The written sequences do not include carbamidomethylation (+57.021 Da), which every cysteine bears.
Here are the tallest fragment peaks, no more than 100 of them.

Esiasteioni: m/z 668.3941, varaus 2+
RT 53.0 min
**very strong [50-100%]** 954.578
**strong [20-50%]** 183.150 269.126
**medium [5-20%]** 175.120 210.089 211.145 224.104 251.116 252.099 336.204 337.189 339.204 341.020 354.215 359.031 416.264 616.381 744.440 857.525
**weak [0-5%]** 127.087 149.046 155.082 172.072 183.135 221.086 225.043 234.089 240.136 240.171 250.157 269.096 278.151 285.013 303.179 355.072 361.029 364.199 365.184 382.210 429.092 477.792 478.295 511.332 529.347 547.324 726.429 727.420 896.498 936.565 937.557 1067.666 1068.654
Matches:
  NGPLPLQSLLQR [99%]
Molecular formula: C59H102N18O17; Error: +4.9 ppm; Explained intensity: 75%; Bond coverage: 10 of 11; From protein: C-type lectin domain family 10 member A (CLEC10A, Q8IUN9); Position in protein: 22-33; Protein's organism: Homo sapiens; Precursor neutral mass: 1334.774 Da; Order not shown by the fragments: N1-G2
Ion assignments:
175.120,y1
303.179,y2
416.264,y3
529.347,y4
616.381,y5
744.440,y6
857.525,y7
954.578,y8
477.792,y8^2
1067.666,y9
172.072,b2
269.126,b3
382.210,b4
726.429,y6-18
727.420,y6-17
936.565,y8-18
937.557,y8-17
251.116,b3-18
252.099,b3-17
364.199,b4-18
365.184,b4-17
354.215,a4
127.087,int. GP-28
155.082,int. GP
183.150,int. PL-28
211.145,int. PL
339.204,int. PLQ

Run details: The sample was sourced from Homo sapiens. Digestion was done with trypsin. Fragmentation mode: HCD.